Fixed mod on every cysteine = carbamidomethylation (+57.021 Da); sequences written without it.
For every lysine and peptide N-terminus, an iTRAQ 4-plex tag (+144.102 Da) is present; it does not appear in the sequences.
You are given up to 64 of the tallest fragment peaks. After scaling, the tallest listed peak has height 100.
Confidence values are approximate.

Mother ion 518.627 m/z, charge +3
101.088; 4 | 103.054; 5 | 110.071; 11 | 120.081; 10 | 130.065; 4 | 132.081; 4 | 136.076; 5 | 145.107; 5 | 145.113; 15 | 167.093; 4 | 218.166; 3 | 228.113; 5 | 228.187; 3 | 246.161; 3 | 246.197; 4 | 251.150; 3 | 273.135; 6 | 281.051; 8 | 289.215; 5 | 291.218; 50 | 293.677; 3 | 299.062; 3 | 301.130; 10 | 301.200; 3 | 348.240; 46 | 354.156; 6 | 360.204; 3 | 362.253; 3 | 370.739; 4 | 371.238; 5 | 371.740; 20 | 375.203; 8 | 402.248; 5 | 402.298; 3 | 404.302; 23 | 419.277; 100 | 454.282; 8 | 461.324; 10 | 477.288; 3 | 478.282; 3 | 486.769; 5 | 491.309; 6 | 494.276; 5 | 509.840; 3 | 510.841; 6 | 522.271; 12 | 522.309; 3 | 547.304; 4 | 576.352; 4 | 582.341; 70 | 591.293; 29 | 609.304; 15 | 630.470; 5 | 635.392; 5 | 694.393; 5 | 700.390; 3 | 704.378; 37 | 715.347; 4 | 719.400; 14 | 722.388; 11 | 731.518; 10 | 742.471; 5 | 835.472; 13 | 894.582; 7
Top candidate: TEFSIIHYAGK
Estimated confidence: 99%
Elemental formula: C67[13C]6H112N16[15N]2O19
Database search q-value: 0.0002
Protein match: Myosin-11 (MYH11, P35749)
Location: 573-583
Species: Homo sapiens
Ion assignments:
H immonium: 110.071
F immonium: 120.081
Y immonium: 136.076
a1: 218.166
b1: 246.161
IH internal: 251.150
HY-CO internal: 273.135
y1: 291.218
HY internal: 301.130
y2: 348.240
y5^2: 360.204
b2: 375.203
y3-NH3: 402.248
y3: 419.277
b7^2: 486.769
a3: 494.276
b3: 522.271
y4: 582.341
b4-H2O: 591.293
b4: 609.304
a5: 694.393
b5-H2O: 704.378
y5: 719.400
b5: 722.388
b6: 835.472

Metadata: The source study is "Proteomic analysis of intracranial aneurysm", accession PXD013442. Derived from Homo sapiens. Digestion was done with trypsin. MS/MS on LTQ Orbitrap, fragmentation by HCD.